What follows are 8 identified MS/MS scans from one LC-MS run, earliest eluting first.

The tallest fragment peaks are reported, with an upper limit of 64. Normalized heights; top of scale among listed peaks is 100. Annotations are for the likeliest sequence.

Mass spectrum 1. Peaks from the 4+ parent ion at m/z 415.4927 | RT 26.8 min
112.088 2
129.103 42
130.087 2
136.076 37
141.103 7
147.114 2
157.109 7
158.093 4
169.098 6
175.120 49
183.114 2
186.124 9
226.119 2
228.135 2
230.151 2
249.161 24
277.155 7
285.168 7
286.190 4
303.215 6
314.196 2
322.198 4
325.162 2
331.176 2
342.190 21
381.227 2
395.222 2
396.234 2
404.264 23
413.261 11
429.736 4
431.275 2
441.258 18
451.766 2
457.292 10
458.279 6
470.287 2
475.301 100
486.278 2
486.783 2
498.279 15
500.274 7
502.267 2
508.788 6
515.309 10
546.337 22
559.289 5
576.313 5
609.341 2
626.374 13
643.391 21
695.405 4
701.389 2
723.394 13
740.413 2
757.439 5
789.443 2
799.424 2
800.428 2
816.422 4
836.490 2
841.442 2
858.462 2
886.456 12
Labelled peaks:
imm(R-NH3)	112.088
imm(Y)	136.076
internal-PA-CO	141.103
y1-H2O+	157.109
y1-NH3+	158.093
internal-PA	169.098
y1+	175.120
internal-GK	186.124
internal-IN	228.135
internal-TK	230.151
internal-YI-CO	249.161
internal-YI	277.155
b2+	285.168
y2-NH3+	286.190
y2+	303.215
a3+	314.196
y6++	322.198
b3-NH3+	325.162
b3+	342.190
b7++	395.222
y3+	404.264
a4+	413.261
b4+	441.258
b8++	451.766
y4-H2O+	457.292
y4-NH3+	458.279
a5+	470.287
y4+	475.301
b5+	498.279
b9-NH3++	500.274
b9++	508.788
y5+	546.337
b6+	626.374
y6+	643.391
y7-NH3+	740.413
y7+	757.439
b7+	789.443
Ranking:
1. RQGVGKYINPAATKR (99%)
Molecular formula: C72H123N25O20
Monoisotopic mass: 1657.9376 Da
Intensity explained: 78%
Bonds covered: 13 of 14
Protein's organism: Homo sapiens

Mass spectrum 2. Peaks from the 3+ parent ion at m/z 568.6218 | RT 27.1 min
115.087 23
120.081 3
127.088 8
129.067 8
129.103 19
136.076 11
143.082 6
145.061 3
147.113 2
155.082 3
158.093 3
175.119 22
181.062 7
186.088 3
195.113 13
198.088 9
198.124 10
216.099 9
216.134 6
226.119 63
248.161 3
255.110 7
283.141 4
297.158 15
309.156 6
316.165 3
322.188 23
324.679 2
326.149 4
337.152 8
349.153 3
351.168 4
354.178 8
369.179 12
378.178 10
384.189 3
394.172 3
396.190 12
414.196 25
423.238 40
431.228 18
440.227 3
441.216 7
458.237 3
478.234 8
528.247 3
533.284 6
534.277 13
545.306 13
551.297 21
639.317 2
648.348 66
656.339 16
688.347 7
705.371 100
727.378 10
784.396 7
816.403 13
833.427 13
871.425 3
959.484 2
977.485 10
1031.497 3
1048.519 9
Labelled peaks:
imm(F)	120.081
internal-GP-CO	127.088
internal-AG	129.067
b3-H2O++	143.082
internal-GS	145.061
internal-GP	155.082
y1-NH3+	158.093
y1+	175.119
internal-QG	186.088
internal-SQ-H2O	198.088
b2-H2O+	198.124
internal-SQ	216.099
b2+	216.134
internal-QP	226.119
internal-QGP	283.141
internal-PQA	297.158
y5-NH3++	316.165
y2+	322.188
y5++	324.679
internal-QPQ	354.178
b8-NH3++	384.189
b4-NH3+	414.196
y3+	423.238
b4+	431.228
y4-H2O+	533.284
y4-NH3+	534.277
y4+	551.297
b6-NH3+	639.317
y5+	648.348
b6+	656.339
y6-NH3+	688.347
y6+	705.371
b7+	727.378
b8+	784.396
y7-NH3+	816.403
y7+	833.427
b9+	871.425
y9-H2O+	959.484
y9+	977.485
y10-NH3+	1031.497
y10+	1048.519
Ranking:
1. KSSQPQAGSQGPQTFR (99%)
Molecular formula: C71H114N24O25
Monoisotopic mass: 1702.8387 Da
Intensity explained: 77%
Bonds covered: 12 of 15
Protein's organism: Homo sapiens

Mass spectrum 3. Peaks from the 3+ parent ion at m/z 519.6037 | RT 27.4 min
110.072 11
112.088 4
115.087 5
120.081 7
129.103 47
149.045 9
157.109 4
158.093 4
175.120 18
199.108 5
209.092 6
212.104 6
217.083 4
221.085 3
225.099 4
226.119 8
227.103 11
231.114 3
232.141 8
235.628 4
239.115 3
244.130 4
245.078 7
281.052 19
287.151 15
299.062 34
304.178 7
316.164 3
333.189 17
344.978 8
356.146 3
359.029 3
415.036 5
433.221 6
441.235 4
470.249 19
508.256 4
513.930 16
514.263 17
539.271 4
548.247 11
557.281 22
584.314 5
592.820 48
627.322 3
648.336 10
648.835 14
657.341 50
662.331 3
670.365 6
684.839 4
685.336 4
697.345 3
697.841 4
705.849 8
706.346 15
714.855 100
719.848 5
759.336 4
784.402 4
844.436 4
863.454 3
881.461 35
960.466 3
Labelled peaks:
imm(H)	110.072
imm(R-NH3)	112.088
imm(F)	120.081
y1-H2O+	157.109
y1-NH3+	158.093
y1+	175.120
internal-PN	212.104
internal-DE-CO	217.083
internal-SH	225.099
b2-H2O+	226.119
b2-NH3+	227.103
y2+	232.141
y4++	235.628
internal-HT	239.115
b2+	244.130
internal-DE	245.078
internal-FR	304.178
y3-NH3+	316.164
y3+	333.189
b3-NH3+	356.146
internal-EFR	433.221
y8++	441.235
y4+	470.249
p-NH3+++	513.930
p-NH3+++ M+1	514.263
y5-H2O+	539.271
internal-DEFR	548.247
y5+	557.281
y10++	592.820
y11-H2O++	648.336
y11-H2O++ M+1	648.835
y11++	657.341
y6+	670.365
y12-H2O++	705.849
y12-NH3++	706.346
y12++	714.855
y7+	784.402
y8-H2O+	863.454
y8+	881.461
Ranking:
1. KDEFRPNLSHTGR (99%)
Molecular formula: C66H105N23O21
Monoisotopic mass: 1555.7855 Da
Intensity explained: 72%
Bonds covered: 11 of 12
Protein's organism: Homo sapiens

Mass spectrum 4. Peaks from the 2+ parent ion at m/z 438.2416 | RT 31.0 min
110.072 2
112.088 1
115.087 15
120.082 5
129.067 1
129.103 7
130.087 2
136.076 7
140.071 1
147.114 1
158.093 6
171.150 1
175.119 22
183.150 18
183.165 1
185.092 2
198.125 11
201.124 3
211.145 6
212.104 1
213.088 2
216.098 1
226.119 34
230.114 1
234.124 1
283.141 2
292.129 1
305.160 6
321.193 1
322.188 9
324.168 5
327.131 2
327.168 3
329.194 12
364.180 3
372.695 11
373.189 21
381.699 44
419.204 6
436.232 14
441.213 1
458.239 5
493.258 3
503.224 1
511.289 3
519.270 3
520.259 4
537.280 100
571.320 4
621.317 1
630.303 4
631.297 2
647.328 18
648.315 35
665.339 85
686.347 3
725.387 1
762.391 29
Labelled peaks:
imm(R-NH3)	112.088
imm(F)	120.082
y1-NH3+	158.093
y1+	175.119
a2+	183.150
internal-PQ-CO	198.125
b2+	211.145
internal-QT-H2O	212.104
internal-TN	216.098
internal-PQ	226.119
internal-QT	230.114
y2-NH3+	305.160
b3-H2O+	321.193
y2+	322.188
y5-H2O++	324.168
internal-PQT	327.168
y6-H2O++	372.695
y6-NH3++	373.189
y6++	381.699
y3-NH3+	419.204
y3+	436.232
internal-PQTN	441.213
y4-H2O+	519.270
y4+	537.280
y5-H2O+	647.328
y5-NH3+	648.315
y5+	665.339
y6+	762.391
Ranking:
1. LPQTNFR (99%)
Molecular formula: C39H62N12O11
Monoisotopic mass: 874.4661 Da
Intensity explained: 83%
Bonds covered: 6 of 6
Protein's organism: Homo sapiens

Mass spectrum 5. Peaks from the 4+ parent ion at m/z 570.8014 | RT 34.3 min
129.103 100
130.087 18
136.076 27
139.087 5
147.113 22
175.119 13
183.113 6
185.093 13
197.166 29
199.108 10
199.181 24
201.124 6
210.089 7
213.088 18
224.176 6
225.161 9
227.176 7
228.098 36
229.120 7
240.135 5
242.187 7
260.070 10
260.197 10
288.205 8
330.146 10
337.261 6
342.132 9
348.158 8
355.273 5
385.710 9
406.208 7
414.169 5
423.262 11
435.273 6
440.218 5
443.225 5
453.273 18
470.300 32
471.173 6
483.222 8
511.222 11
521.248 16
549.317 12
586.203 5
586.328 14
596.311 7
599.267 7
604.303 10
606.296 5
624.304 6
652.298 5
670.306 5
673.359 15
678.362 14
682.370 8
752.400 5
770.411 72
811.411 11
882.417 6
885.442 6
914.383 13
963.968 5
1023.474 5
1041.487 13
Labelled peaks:
y1-H2O+	129.103
y1-NH3+	130.087
imm(Y)	136.076
y1+	147.113
internal-PS	185.093
internal-II-CO	199.181
internal-ID-CO	201.124
internal-DP	213.088
b2-H2O+	224.176
b2-NH3+	225.161
internal-II	227.176
internal-ID	229.120
b2+	242.187
y2+	260.197
internal-PSY-H2O	330.146
b3-H2O+	337.261
internal-PDE	342.132
internal-PSY	348.158
b3+	355.273
y6++	385.710
internal-SYY	414.169
y3+	423.262
internal-YYL	440.218
y7++	443.225
b4-NH3+	453.273
b4+	470.300
internal-PDEE	471.173
internal-PSYY	511.222
y4+	586.328
internal-PDEEK	599.267
y15+++	604.303
internal-PSYYL	624.304
internal-PDEEKA	670.306
y5+	673.359
y6-H2O+	752.400
y6+	770.411
y7+	885.442
Ranking:
1. KIIDPDEEKAKQDPSYYLK (99%)
Molecular formula: C103H162N24O34
Monoisotopic mass: 2279.1685 Da
Intensity explained: 67%
Bonds covered: 10 of 18
Protein's organism: Homo sapiens

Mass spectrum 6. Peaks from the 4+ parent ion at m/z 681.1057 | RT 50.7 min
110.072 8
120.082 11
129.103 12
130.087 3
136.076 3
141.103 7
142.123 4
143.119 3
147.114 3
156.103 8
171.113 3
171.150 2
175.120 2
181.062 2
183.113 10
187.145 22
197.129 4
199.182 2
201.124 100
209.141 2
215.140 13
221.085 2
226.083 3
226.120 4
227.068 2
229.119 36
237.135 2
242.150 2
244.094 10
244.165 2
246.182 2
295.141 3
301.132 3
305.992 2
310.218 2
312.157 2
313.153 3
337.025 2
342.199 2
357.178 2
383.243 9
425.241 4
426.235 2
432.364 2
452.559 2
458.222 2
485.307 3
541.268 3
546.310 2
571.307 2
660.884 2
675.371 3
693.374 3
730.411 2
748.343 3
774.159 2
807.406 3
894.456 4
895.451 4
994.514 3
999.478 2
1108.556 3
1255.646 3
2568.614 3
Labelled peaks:
imm(H)	110.072
imm(F)	120.082
y1-H2O+	129.103
y1-NH3+	130.087
imm(Y)	136.076
y1+	147.114
internal-IT-CO	187.145
internal-IT-H2O	197.129
a2+	201.124
internal-HV-CO	209.141
internal-IT	215.140
b2+	229.119
internal-HV	237.135
internal-LQ	242.150
internal-QD	244.094
y2+	246.182
internal-PTN-H2O	295.141
internal-YH	301.132
internal-PTN	313.153
b3+	342.199
internal-LQD	357.178
y3+	383.243
b4-H2O+	425.241
internal-PTNL	426.235
y4+	546.310
y5+	693.374
y6+	807.406
y7+	894.456
Ranking:
1. DIITLQDPTNLDKFNVSNFYHVK (90%)
Molecular formula: C124H189N31O38
Monoisotopic mass: 2720.3810 Da
Intensity explained: 72%
Bonds covered: 9 of 22
Protein's organism: Homo sapiens

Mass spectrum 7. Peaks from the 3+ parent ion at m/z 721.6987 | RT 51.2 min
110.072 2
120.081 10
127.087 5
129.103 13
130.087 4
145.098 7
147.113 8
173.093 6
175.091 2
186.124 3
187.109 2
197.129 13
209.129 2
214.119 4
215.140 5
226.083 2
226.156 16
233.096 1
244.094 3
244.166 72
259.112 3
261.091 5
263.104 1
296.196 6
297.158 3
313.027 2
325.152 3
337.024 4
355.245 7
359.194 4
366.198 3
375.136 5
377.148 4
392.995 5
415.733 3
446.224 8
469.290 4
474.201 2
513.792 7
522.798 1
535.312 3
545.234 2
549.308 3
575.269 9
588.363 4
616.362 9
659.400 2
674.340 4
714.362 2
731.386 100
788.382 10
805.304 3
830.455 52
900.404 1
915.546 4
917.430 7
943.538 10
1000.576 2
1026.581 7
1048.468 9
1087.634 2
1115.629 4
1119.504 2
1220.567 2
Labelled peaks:
imm(F)	120.081
y1-H2O+	129.103
y1-NH3+	130.087
internal-TA-CO	145.098
y1+	147.113
internal-TA	173.093
internal-NV-CO	186.124
internal-LT-H2O	197.129
internal-NV	214.119
internal-LT	215.140
internal-EN-H2O	226.083
y2-H2O+	226.156
internal-ME-CO	233.096
internal-EN	244.094
y2+	244.166
internal-ME	261.091
internal-FD	263.104
b3+	355.245
y3+	359.194
b7++	366.198
internal-MEN	375.136
internal-GGFD	377.148
b8++	415.733
y4+	446.224
b5+	469.290
internal-MENV	474.201
b10-H2O++	513.792
b10++	522.798
b11-H2O++	549.308
y5+	575.269
a6+	588.363
b6+	616.362
y6+	674.340
b7-NH3+	714.362
b7+	731.386
y7+	788.382
b8+	830.455
y8-NH3+	900.404
a9+	915.546
y8+	917.430
b9+	943.538
b10-H2O+	1026.581
y9+	1048.468
a11+	1087.634
b11+	1115.629
y10+	1119.504
Ranking:
1. RVVGGFDVLTAMENVESDPK (99%)
Molecular formula: C93H151N25O32S
Monoisotopic mass: 2162.0678 Da
Intensity explained: 90%
Bonds covered: 16 of 19
Protein's organism: Homo sapiens

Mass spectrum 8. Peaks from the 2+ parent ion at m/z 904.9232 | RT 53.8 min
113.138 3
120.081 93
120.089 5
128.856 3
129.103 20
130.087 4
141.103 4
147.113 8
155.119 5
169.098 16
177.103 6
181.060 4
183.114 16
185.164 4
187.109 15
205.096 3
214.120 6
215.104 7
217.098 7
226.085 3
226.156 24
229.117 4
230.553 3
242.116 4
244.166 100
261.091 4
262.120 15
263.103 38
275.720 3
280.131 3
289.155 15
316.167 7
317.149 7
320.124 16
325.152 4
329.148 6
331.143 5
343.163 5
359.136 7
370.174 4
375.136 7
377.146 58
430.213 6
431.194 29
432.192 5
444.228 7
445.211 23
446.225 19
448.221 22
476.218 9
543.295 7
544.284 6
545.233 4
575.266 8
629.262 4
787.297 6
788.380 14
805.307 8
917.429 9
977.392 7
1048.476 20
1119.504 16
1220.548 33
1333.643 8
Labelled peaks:
imm(F)	120.081
y1-H2O+	129.103
y1-NH3+	130.087
y1+	147.113
internal-GF-CO	177.103
internal-DV-CO	187.109
internal-GF	205.096
internal-NV	214.120
internal-DV	215.104
y2-H2O+	226.156
internal-VE	229.117
y2+	244.166
internal-ME	261.091
b3+	262.120
internal-FD	263.103
internal-GFD	320.124
internal-ENV-H2O	325.152
internal-ENV	343.163
b4-H2O+	359.136
internal-MEN	375.136
b4+	377.146
y4+	446.225
a5+	448.221
b5+	476.218
y5+	575.266
y7+	788.380
y8+	917.429
y9+	1048.476
y10+	1119.504
y11+	1220.548
y12+	1333.643
Ranking:
1. GGFDVLTAMENVESDPK (99%)
Molecular formula: C77H121N19O29S
Monoisotopic mass: 1807.8298 Da
Intensity explained: 71%
Bonds covered: 12 of 16
Protein's organism: Homo sapiens

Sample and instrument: The sample under study is from Homo sapiens. Fragmentation was done with HCD.